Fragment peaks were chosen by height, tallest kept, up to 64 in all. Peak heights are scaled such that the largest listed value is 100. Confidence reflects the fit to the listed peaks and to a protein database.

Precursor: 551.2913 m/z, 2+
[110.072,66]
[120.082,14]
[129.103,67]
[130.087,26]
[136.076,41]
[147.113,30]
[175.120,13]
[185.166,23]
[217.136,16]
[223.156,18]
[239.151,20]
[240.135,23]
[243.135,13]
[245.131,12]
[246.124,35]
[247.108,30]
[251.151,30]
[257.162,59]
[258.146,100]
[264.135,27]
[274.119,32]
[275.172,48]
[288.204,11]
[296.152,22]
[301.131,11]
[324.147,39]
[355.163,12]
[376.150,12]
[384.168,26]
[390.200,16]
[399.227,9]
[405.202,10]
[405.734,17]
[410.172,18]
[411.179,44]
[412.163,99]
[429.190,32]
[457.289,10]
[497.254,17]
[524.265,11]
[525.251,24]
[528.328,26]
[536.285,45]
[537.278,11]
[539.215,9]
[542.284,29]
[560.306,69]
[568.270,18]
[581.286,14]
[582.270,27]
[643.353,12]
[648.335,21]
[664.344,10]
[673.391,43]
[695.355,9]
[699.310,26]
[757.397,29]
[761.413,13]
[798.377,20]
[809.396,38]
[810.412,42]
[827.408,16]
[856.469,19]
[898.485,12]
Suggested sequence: QYHLGLDQK
Estimated confidence: 99%
Other contenders: n/a
Modified residues: none | Monoisotopic mass: 1100.5615 Da | Mass error: +6.0 ppm | Cleavages seen: 5 of 8 | Protein's organism: Homo sapiens | Measured neutral mass: 1100.568 Da | Residues the ladder does not order: Q1-H3, G5-L6
Labelled peaks: 110.07 = H immonium, 129.10 = y1-H2O, 130.09 = y1-NH3, 136.08 = Y immonium, 147.11 = y1, 223.16 = int. HL-CO, 251.15 = int. HL, 257.16 = y2-H2O, 258.15 = y2-NH3, 264.14 = a2, 274.12 = b2-H2O, 275.17 = y2, 301.13 = int. YH, 390.20 = y3, 399.23 = int. LGLD, 405.20 = b7-H2O++, 411.18 = b3-H2O, 412.16 = b3-NH3, 429.19 = b3, 524.27 = b4-H2O, 525.25 = b4-NH3, 542.28 = p-H2O++, 560.31 = y5, 581.29 = b5-H2O, 582.27 = b5-NH3, 673.39 = y6, 695.36 = b6-NH3, 809.40 = b7-H2O, 827.41 = b7

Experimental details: The sample was prepared from Homo sapiens. Ion dissociation was performed by HCD.